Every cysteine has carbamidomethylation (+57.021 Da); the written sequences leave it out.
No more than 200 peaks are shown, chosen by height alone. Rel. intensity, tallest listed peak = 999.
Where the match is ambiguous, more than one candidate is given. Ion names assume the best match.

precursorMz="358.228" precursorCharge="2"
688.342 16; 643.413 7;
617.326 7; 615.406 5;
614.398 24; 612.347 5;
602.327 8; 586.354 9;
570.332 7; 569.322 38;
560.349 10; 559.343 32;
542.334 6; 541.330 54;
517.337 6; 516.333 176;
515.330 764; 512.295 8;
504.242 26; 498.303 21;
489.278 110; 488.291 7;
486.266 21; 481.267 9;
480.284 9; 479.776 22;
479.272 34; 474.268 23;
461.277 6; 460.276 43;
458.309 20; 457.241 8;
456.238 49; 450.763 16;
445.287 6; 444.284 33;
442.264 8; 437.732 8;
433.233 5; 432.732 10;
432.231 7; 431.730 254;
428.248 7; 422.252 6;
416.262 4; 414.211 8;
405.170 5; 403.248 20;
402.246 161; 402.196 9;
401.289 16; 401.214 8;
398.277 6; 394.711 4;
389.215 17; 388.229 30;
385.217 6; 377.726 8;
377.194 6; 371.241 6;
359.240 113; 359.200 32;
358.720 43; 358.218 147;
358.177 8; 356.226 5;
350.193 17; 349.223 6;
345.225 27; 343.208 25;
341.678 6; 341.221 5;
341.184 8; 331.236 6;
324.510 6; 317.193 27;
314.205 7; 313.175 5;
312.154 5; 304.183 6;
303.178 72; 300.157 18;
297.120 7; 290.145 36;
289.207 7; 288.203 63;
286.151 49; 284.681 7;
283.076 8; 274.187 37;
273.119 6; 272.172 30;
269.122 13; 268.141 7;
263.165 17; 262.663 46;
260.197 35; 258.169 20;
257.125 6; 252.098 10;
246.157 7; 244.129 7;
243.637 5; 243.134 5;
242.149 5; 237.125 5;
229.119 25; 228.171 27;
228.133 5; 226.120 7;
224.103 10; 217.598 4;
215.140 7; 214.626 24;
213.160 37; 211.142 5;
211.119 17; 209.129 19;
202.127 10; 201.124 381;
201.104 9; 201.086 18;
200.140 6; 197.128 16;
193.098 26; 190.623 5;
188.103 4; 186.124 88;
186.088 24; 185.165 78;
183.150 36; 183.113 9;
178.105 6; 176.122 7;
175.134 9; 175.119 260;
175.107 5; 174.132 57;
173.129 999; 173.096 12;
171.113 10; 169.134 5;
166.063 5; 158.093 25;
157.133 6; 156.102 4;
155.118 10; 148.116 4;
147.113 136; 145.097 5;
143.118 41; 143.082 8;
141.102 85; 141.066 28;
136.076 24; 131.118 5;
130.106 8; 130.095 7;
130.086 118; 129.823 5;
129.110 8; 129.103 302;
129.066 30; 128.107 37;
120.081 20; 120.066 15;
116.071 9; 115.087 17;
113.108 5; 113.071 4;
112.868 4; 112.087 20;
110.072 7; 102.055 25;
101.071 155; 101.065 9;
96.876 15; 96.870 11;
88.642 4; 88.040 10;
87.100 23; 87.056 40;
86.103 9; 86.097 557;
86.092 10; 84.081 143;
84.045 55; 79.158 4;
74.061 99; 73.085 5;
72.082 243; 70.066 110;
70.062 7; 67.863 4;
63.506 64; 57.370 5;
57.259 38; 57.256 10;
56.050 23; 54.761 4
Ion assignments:
V immonium 72.08
V immonium iso1 73.09
L/I immonium 86.10
L/I immonium iso1 87.10
internal GA-CO 101.07
R-NH3 immonium 112.09
internal GA 129.07
internal LG-CO 143.12
y1-NH3 158.09
internal LG 171.11
a2 173.13
a2 iso1 174.13
y1 175.12
a2 iso2 175.13
y1 iso1 176.12
b2-H2O 183.11
internal IV-CO 185.17
b2 201.12
b2 iso1 202.13
internal IV 213.16
internal LGA 242.15
y5^2+ 258.17
y2 274.19
internal GAIV 341.22
p-H2O^2+ 349.22
b5 442.26
y4 458.31
y5-NH3 498.30
y5 515.33
y5 iso1 516.33
y5 iso2 517.34
b6 541.33
b6 iso1 542.33
Interpretation: SLGAIVR
Estimated confidence: 80%

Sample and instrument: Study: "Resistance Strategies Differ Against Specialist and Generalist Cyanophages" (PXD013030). Sample conditions: organism: Synechococcus; treatment: cyanophage infection. Digestion: trypsin. Setup: Q Exactive, HCD.